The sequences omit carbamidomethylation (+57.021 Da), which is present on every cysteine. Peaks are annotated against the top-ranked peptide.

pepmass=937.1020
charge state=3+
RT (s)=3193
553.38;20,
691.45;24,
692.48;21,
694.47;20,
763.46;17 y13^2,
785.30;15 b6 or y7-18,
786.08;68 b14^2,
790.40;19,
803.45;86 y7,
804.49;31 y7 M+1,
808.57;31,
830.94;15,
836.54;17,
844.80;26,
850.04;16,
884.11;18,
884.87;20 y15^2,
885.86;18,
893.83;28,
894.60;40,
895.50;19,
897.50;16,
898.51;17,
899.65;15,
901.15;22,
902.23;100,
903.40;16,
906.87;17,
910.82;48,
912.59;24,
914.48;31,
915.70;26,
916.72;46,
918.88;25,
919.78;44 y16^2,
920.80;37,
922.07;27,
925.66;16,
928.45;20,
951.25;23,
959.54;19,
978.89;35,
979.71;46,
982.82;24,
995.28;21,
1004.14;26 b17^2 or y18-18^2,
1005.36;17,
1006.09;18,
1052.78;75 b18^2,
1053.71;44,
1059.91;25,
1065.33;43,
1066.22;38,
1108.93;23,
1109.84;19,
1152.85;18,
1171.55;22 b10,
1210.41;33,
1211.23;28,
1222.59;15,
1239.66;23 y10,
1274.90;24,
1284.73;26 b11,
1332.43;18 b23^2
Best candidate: (carb)-AYHEQLSVAEITNACFEPANQM(ox)VK 35%
Observed mass: 2808.284 Da

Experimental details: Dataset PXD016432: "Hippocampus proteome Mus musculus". Sample origin: Mus musculus. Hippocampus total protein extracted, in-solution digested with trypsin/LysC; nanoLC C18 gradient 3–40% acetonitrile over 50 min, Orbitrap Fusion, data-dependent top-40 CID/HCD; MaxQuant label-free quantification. The proteins underwent trypsin digestion. Instrument: Orbitrap Fusion ETD; fragmentation: CID. MS2 resolution: low (0.5 m/z tolerance).